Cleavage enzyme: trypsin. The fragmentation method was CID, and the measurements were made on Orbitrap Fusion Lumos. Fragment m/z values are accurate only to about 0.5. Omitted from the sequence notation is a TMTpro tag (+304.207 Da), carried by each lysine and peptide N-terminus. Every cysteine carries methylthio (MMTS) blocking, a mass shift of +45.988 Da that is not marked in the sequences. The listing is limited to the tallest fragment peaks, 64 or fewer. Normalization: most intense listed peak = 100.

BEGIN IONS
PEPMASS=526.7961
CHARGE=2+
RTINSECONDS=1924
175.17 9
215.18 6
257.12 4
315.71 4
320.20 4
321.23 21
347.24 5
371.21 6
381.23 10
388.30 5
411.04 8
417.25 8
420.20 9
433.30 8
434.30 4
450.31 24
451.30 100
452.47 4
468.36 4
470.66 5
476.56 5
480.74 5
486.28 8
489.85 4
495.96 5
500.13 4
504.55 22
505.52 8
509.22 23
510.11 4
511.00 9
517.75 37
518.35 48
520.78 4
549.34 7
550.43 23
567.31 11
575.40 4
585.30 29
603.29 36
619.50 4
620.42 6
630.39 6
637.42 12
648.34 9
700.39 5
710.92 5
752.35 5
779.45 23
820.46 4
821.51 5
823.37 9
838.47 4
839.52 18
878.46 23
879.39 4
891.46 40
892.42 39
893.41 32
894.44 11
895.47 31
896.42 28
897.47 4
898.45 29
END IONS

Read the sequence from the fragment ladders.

Neutral mass 1051.578 Da (precursor m/z 526.7961, 2+).

Here is the y series, read from the C-terminus and starting from water plus a proton (19.018):
y1 175.17: +156.15 = R
y(n) 450.31: +275.14 = maybe F + Q, or M(+15.99) + Q; order not shown
y(n) 549.34: +99.03 = V
y(n) 620.42: +71.08 = A
End of the y ladder to MH+: 432.16 = Q with the terminal +304.21

Here is the b series, read from the N-terminus and starting from a proton (1.007):
b2 504.55: +503.54 = maybe A + Q, after taking off the terminal +304.21; order not shown
b3 603.29: +98.74 = V
b5 821.51: +218.22 = maybe A + F, or A + M(+15.99), or M + S; order not shown
b6 878.46: +56.95 = G
(MH+ - H2O) less the final b ion: 156.11 = R

Combined: QAV[gap 218.22]GR. These steps give only the mass of each gap.

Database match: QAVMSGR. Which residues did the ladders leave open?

- MS: calculated 218.073, observed 218.22
Calculated mass 1051.577 Da; observed 1051.578 Da.

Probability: 90%
Ions assigned: y1 +R = 175.17 | y4 +MSG = 450.31 | y5 +V = 549.34 | y6 +A = 620.42 | b2 +QA = 504.55 | b3 +V = 603.29 | b5 +MS = 821.51 | b6 +G = 878.46 | y2-NH3 = 215.18 | b2-H2O = 486.28 | b3-H2O = 585.30 | a3 = 575.40 | precursor-H2O++ = 517.75 | b2 iso1 = 505.52 | b6 iso1 = 879.39